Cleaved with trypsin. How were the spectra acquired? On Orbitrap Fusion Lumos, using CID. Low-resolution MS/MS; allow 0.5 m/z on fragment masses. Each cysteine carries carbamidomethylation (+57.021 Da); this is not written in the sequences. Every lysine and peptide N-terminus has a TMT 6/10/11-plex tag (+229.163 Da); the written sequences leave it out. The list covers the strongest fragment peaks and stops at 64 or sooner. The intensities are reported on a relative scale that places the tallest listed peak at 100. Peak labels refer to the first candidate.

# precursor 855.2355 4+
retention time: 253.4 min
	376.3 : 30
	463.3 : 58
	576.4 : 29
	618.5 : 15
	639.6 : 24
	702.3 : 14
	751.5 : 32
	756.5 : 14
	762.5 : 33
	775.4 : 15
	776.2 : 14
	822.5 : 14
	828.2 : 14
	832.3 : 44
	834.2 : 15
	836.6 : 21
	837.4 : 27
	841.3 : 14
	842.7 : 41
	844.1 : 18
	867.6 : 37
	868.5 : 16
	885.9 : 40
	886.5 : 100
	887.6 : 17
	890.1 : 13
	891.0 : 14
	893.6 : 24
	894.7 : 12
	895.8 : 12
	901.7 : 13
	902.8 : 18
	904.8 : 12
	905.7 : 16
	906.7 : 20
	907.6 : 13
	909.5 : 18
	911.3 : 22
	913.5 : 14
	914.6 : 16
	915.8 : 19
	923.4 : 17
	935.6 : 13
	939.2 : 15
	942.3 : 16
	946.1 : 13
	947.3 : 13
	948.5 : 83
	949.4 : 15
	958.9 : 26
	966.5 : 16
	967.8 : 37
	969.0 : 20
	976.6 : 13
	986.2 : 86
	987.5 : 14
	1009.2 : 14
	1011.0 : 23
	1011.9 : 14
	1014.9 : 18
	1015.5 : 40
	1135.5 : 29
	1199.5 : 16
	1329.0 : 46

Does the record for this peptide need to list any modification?
The answer is no.

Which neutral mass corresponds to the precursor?
With 1.00728 as the proton mass, (m/z − 1.00728) × 4 = 3416.913 Da.

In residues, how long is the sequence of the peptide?
24 residues.

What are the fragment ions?
376.3: y1+ | 463.3: y2+ | 576.4: y3+ | 618.5: b6++ | 762.5: y4+ | 775.4: b10++ | 832.3: b11++ | 837.4: b3+ | 842.7: y12++ | 867.6: b12++ | 893.6: y5+ | 894.7: y5+ 13C | 911.3: b13++ | 967.8: b14++ | 1135.5: b17++ | 1329.0: b20++

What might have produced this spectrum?
KYSVWIGGSILASLSTFQQMWISK
Match confidence: 99%